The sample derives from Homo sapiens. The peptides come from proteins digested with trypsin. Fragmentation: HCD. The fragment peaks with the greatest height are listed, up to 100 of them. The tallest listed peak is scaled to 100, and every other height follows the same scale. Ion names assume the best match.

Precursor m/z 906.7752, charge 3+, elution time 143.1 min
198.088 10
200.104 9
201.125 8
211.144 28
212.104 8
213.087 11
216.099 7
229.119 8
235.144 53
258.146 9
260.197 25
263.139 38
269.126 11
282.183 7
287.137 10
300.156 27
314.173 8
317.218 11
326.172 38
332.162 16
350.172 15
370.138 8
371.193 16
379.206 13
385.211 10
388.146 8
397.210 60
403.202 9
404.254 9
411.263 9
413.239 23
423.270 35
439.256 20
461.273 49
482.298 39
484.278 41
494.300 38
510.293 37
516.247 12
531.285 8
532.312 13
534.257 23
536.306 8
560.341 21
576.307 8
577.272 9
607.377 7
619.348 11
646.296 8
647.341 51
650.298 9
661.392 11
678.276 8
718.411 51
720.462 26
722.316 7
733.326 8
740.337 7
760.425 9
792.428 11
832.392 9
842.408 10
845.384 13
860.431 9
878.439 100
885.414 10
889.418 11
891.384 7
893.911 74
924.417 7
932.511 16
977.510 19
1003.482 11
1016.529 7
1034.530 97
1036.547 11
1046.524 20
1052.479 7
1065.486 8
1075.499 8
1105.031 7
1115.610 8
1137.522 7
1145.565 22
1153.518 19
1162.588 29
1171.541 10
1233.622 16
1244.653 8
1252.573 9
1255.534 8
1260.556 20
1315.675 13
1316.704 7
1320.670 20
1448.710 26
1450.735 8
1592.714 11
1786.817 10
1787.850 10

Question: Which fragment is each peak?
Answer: 260.197 (y2 +IK), 317.218 (y3 +G), 404.254 (y4 +S), 461.273 (y5 +G), 560.341 (y6 +V), 661.392 (y7 +T), 718.411 (y8 +G), 878.439 (y9 +C[+57.0215]), 977.510 (y10 +V), 1034.530 (y11 +G), 1162.588 (y12 +Q), 1233.622 (y13 +A), 1320.670 (y14 +S), 1448.710 (y16 +GA), 263.139 (b2 +VY), 350.172 (b3 +S), 740.337 (b7), 1171.541 (b11), 860.431 (y9-H2O), 1016.529 (y11-H2O), 1145.565 (y12-NH3), 332.162 (b3-H2O), 403.202 (b4-H2O), 722.316 (b7-H2O), 924.417 (b9-H2O), 1052.479 (b10-H2O), 1153.518 (b11-H2O), 1252.573 (b12-H2O), 235.144 (a2), 198.088 (internal-GAS-H2O), 216.099 (internal-GAS), 258.146 (internal-TVG), 269.126 (internal-SAQ-H2O), 287.137 (internal-SAQ)

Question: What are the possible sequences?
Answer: VYSAN[+0.9840]GFTTQTVGASAQGVC[+57.0215]GTVGSGIK
Assignment confidence: confident, 98%
Probable second peptide in the scan: APLDIPIPDPPPKDDEMETDKQEK [z=3] - 282.183 (b3), 397.210 (b4), 510.293 (b5), 532.312 (y4), 647.341 (y5), 932.511 (b9), 1592.714 (y13), 1786.817 (y15)